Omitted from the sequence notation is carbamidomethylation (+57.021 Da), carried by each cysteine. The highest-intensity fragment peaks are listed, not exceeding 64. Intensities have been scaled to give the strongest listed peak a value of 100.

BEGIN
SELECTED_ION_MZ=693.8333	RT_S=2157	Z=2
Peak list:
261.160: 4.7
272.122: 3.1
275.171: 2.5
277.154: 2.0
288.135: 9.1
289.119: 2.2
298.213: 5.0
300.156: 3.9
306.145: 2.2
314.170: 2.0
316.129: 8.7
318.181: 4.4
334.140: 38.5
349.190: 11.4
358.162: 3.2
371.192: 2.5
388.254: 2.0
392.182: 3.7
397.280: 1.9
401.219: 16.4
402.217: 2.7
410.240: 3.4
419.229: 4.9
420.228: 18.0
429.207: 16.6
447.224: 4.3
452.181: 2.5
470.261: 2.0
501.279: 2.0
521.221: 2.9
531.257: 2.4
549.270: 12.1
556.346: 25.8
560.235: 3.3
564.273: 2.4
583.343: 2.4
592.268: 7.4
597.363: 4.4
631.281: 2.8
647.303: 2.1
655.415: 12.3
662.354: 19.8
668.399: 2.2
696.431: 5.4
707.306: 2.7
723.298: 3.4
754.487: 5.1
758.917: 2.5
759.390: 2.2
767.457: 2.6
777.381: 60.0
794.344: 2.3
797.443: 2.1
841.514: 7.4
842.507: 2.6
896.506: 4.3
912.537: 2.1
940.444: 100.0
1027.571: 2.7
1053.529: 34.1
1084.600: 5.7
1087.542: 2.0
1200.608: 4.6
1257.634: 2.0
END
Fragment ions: 261.160: internal FL, 277.154: internal LY, 306.145: a3, 314.170: internal LEA, 316.129: b3-18, 318.181: internal GFL, 334.140: b3, 349.190: y3, 358.162: internal DLE, 392.182: internal LYD, 402.217: y4-18, 419.229: a4, 420.228: y4, 447.224: b4, 521.221: internal YDLE, 531.257: y5-18, 549.270: y5, 662.354: y6, 707.306: b6-18, 777.381: y7, 940.444: y8, 1053.529: y9
Best match: EGFLYDLEAMAK
Confidence: confident
Elemental formula: C63H95N13O20S; Calculated monoisotopic mass: 1385.6537 Da; Intensity explained: 63%; Backbone bonds with an ion: 7 of 11; Source protein: Histidinol-phosphate aminotransferase (hisC, Q1D556); Residues: 138-149; Protein's organism: Myxococcus xanthus; Measured neutral mass: 1385.652 Da; Stretches of unproven order: E1-F3, M10-K12
Probable co-eluting peptide: LLAVEAVAEVGDASVVPALQK [z=3] - 275.171: y2, 298.213: b3, 388.254: y3, 397.280: b4, 556.346: y5, 597.363: b6, 655.415: y6, 696.431: b7, 754.487: y7, 841.514: y8, 896.506: b9, 1027.571: y10, 1084.600: y11

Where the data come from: Species: Myxococcus xanthus DK 1622. The sample: strain: DK1622 background; material: cells. Proteolysis was carried out with trypsin. Acquisition details: instrument Orbitrap Exploris 480, fragmentation HCD.